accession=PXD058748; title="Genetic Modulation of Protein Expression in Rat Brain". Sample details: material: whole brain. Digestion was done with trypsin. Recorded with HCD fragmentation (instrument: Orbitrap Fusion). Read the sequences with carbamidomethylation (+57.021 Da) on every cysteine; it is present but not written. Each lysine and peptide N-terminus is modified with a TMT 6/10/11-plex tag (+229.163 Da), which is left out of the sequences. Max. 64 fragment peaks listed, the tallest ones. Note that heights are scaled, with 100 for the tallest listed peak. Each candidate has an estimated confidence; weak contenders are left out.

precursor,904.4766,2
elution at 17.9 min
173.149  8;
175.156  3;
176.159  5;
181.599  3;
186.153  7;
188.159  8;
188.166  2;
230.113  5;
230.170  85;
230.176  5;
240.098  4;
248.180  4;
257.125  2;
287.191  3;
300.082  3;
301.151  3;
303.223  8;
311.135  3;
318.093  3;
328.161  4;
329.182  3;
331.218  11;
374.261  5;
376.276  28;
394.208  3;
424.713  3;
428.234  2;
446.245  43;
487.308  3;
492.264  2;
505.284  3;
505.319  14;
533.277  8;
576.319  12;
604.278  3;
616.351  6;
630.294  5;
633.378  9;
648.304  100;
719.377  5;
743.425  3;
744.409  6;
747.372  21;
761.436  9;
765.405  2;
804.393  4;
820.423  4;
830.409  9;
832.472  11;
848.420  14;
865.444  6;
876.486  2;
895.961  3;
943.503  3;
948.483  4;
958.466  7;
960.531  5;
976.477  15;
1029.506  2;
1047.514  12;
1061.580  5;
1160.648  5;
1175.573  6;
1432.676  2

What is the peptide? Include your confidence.
TDSDVTQAQQEK (confidence 0.99)

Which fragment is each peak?
* 376.276 = y1
* 505.319 = y2
* 633.378 = y3
* 761.436 = y4
* 832.472 = y5
* 960.531 = y6
* 1061.580 = y7
* 1160.648 = y8
* 331.218 = b1
* 446.245 = b2
* 533.277 = b3
* 648.304 = b4
* 747.372 = b5
* 848.420 = b6
* 976.477 = b7
* 1047.514 = b8
* 1175.573 = b9
* 1432.676 = b11
* 487.308 = y2-H2O
* 616.351 = y3-NH3
* 743.425 = y4-H2O
* 744.409 = y4-NH3
* 943.503 = y6-NH3
* 428.234 = b2-H2O
* 630.294 = b4-H2O
* 830.409 = b6-H2O
* 958.466 = b7-H2O
* 1029.506 = b8-H2O
* 303.223 = a1
* 505.284 = a3
* 719.377 = a5
* 820.423 = a6
* 948.483 = a7
* 895.961 = precursor-NH3 2+
* 230.113 = internal TQ
* 257.125 = internal QQ
* 300.082 = internal DSD-H2O
* 301.151 = internal TQA
* 318.093 = internal DSD
* 328.161 = internal QAQ
* 329.182 = internal VTQ
* 230.170 = cleaved tag

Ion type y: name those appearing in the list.
y1, y2, y3, y4, y5, y6, y7 and y8.

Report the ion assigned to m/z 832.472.
That peak, m/z 832.472, is y5: the last 5 residues (AQQEK), charge 1+.

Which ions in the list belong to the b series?
b1, b2, b3, b4, b5, b6, b7, b8, b9 and b11.

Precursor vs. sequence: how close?
That is an error of +1.2 ppm, since the calculated m/z is 904.4755.